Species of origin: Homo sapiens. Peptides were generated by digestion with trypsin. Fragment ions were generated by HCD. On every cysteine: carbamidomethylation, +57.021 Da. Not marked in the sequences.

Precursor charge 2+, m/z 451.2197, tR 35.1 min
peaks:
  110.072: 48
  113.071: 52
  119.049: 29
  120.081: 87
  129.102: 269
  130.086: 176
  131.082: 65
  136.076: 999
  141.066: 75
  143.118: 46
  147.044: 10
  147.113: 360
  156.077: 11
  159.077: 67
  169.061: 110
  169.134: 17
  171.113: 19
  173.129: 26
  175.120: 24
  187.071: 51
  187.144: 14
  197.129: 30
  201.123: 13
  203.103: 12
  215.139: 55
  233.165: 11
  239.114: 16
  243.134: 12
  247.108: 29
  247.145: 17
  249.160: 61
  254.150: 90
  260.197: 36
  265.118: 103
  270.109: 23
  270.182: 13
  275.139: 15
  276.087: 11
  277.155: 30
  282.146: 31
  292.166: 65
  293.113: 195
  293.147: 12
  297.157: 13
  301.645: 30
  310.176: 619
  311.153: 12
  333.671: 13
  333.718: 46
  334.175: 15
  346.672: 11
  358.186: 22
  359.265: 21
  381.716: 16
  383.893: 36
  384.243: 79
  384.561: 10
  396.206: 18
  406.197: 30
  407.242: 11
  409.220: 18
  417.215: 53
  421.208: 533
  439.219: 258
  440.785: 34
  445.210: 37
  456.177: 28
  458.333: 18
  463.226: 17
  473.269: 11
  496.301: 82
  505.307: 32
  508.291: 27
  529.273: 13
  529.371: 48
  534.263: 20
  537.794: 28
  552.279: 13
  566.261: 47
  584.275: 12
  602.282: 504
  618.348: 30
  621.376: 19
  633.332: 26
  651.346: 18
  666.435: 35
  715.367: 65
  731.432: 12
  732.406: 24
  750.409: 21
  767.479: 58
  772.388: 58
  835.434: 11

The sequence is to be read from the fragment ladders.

The neutral mass is 900.425 Da for the 2+ precursor at m/z 451.2197.

The y-ion series, read from the C-terminus, with a start of 19.018 (water plus a proton):
y1 147.113: +128.095 = K
y2 310.176: +163.063 = Y
y3 439.219: +129.043 = perhaps E
y4 602.282: +163.063 = Y
y5 715.367: +113.085 = L/I
y6 772.388: +57.021 = G
Delta mass, final y ion to intact peptide (MH+): 129.04 = E

These singly charged ions give only part of the sequence: EGLY[gap 129.043]YK. Leu and Ile weigh the same, so both are written L.

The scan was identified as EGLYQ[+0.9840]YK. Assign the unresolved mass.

Q[+0.9840] accounts for the 129.043 gap (calc. 129.043).
The whole peptide comes to 900.423 Da, against 900.425 measured.

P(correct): 99%
Peaks accounted for: 129.102: y1-H2O, 130.086: y1-NH3, 136.076: imm. Y, 143.118: int. GL-CO, 147.113: y1, 159.077: a2, 169.061: b2-H2O, 171.113: int. GL, 187.071: b2, 249.160: int. LY-CO, 265.118: int. YQ[+0.9840]-CO, 277.155: int. LY, 282.146: b3-H2O, 292.166: y2-H2O, 293.113: int. YQ[+0.9840], 293.147: y2-NH3, 301.645: y4++, 310.176: y2, 334.175: int. GLY, 358.186: y5++, 406.197: int. LYQ[+0.9840], 421.208: y3-H2O, 439.219: y3, 445.210: b4-H2O, 456.177: int. YQ[+0.9840]Y, 584.275: y4-H2O, 602.282: y4, 715.367: y5, 772.388: y6